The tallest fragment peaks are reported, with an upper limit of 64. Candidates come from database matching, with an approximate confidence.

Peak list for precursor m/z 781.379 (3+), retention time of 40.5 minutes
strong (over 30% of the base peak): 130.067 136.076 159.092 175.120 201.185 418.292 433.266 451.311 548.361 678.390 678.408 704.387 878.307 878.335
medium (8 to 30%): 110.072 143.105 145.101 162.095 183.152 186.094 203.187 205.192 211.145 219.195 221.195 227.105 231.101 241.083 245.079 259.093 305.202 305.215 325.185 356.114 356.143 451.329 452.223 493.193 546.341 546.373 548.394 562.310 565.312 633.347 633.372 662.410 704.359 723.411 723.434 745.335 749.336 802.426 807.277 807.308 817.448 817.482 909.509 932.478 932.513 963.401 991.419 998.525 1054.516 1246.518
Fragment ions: y1 175.120 | y3 452.223 | y4 565.312 | y5 678.390 | b1 433.266 | b2 562.310 | b3 633.347 | b4 704.387 | b5 817.482 | b6 932.513 | imm. Y 136.076
Peptide: (itraq8)-QEAALDEEEDMVIIYNR
Confidence: near certain, 99%
Modified residues: an iTRAQ 8-plex tag on the N-terminus
Elemental formula: C93[13C]7H160N25[15N]O36S
Calculated monoisotopic mass: 2341.1414 Da
Backbone bonds with an ion: 10 of 16
Protein: Heparan sulfate 2-O-sulfotransferase 1 (HS2ST1, A0ABI7YW43)
Protein positions: 104-120
Residues the ladder does not order: E7-V12, Y15-N16

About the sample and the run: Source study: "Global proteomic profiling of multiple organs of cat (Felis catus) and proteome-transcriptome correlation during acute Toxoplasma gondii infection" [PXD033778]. Material from Felis catus was analysed. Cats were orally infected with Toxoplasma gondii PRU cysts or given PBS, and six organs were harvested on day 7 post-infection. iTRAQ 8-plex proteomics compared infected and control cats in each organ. Sample details: time: 7 days post-infection. Protease used: trypsin. Tandem mass spectra were obtained on TripleTOF 5600.